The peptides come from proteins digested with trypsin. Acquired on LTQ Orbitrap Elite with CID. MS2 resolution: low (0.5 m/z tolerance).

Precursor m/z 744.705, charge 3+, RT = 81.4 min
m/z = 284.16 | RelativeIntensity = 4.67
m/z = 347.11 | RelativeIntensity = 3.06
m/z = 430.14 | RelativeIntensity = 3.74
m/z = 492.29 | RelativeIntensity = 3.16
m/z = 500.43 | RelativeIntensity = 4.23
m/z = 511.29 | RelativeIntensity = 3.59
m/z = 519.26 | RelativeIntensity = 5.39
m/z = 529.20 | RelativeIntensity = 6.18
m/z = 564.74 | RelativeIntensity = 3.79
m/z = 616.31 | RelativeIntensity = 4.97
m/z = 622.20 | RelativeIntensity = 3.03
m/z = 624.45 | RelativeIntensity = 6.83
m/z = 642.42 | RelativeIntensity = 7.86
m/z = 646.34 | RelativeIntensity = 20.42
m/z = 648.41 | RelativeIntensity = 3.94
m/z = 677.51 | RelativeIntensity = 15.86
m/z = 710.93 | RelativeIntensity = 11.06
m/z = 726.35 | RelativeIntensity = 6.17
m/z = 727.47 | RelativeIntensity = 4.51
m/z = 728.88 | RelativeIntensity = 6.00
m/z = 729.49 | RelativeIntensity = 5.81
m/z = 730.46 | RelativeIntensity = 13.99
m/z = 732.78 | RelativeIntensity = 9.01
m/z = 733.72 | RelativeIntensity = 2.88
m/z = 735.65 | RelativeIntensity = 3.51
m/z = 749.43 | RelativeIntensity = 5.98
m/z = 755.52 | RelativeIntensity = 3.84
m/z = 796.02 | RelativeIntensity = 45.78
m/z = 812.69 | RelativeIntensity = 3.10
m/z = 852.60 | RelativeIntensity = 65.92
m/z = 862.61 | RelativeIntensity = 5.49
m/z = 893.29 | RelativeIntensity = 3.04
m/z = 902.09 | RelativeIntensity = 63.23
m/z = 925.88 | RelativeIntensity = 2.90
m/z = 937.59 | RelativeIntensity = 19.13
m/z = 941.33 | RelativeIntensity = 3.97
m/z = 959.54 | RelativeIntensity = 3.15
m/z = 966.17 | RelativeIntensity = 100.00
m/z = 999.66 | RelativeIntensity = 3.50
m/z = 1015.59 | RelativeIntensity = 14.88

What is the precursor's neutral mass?
2231.093 Da. Working: subtract the proton mass 1.00728 from the m/z, then multiply by 3.

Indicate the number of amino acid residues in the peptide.
21 residues in total.

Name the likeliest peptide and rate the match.
DSVGAVILGEYEHITEGDTVK
Certainty: high

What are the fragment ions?
b3-H2O 284.16
y3 347.11
b5 430.14
y9^2 500.43
b6-H2O 511.29
y5 519.26
b6 529.20
y10^2 564.74
b7-H2O 624.45
b7 642.42
y11^2 646.34
y6 648.41
y12^2 710.93
y13-H2O^2 730.46
y7 749.43
b8 755.52
y14^2 796.02
y15^2 852.60
y8 862.61
y16^2 902.09
y17^2 937.59
y18^2 966.17
y9 999.66
y19^2 1015.59

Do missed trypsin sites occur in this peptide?
Missed cleavages: none.

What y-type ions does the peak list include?
y3, y5, y6, y7, y8, y9, y10, y11, y12, y14, y15, y16, y17, y18 and y19.